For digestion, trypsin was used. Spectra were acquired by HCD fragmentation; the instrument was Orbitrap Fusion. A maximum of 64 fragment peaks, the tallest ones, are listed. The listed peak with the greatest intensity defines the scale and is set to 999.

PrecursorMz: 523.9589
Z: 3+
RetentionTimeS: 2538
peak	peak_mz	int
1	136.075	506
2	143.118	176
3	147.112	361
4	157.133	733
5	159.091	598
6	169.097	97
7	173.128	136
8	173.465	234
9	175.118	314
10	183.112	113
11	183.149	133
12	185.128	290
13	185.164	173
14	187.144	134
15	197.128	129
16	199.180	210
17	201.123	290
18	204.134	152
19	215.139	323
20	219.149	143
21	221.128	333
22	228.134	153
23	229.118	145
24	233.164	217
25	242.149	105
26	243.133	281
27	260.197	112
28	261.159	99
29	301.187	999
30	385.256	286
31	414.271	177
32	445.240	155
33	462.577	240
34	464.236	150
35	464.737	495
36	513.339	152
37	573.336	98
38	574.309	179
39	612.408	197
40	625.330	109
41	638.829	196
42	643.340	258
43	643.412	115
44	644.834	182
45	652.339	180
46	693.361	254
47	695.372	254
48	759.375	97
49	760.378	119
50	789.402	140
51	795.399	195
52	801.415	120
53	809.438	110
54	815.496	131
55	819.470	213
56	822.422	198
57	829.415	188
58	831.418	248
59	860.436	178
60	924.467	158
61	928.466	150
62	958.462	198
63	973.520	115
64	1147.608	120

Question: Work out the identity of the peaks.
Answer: 301.187: y3, 159.091: immonium W, 147.112: y1, 643.340: b7, 958.462: b9, 612.408: y6, 829.415: b8, 414.271: y4, 445.240: b5, 513.339: y5, 204.134: y2, 625.330: b7-H2O, 169.097: b2-NH3

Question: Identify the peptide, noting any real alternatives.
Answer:
* KGTSAPTWEVVIPGK (0.99)

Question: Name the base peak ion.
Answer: The ion observed at m/z 301.187 is y3. It represents the last 3 residues (PGK), charge 1+.

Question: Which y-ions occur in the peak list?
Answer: y1, y2, y3, y4, y5 and y6.

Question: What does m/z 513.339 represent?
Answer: Peak at m/z 513.339, assigned y5: the last 5 residues (VIPGK), charge 1+.

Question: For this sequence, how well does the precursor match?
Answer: The computed m/z is 523.9594; the error is therefore -0.9 ppm.